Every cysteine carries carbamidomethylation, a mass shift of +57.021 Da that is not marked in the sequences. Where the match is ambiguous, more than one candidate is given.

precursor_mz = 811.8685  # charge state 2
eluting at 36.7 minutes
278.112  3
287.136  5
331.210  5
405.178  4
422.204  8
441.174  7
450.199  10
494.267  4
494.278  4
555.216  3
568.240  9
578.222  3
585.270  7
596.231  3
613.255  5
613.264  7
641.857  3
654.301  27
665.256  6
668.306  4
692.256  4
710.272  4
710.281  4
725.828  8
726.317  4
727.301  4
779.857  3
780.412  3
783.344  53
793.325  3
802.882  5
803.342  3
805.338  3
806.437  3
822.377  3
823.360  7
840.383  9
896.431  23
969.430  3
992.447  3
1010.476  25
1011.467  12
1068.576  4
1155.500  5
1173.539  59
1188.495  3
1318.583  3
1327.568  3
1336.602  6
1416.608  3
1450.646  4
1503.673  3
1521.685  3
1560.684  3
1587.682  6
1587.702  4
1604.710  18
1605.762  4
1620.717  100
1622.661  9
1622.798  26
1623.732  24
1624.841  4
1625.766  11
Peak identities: NY internal 278.112 | b3 287.136 | y3 331.210 | a4 422.204 | b4 450.199 | y4 494.278 | a5 585.270 | b5-NH3 596.231 | b5 613.264 | y5 654.301 | b6-NH3 710.281 | y11^2 725.828 | b6 727.301 | y6 783.344 | b7-H2O 822.377 | b7-NH3 823.360 | b7 840.383 | y7 896.431 | b8 969.430 | y8 1010.476 | y9 1173.539 | y10-H2O 1318.583 | y10 1336.602 | y11 1450.646 | y12-H2O 1503.673 | y12 1521.685
Suggested sequence: TANYYNIECYGVR, probability 99%
Mods: only the fixed ones
Theoretical neutral mass: 1621.7195 Da
Bonds covered: 10 of 12
Source protein: ATP-dependent 6-phosphofructokinase (pfkA, A0A3M7L7P1)
Protein positions: 31-43
Observed mass: 1621.722 Da

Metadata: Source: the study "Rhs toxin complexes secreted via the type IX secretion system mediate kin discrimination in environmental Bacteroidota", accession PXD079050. Sample source (organism): Chryseobacterium nematophagum. Conditions of this sample: material: culture supernatant (secreted proteins); time: overnight culture; extract: TCA precipitation. The proteins underwent trypsin digestion. These spectra were measured on timsTOF HT.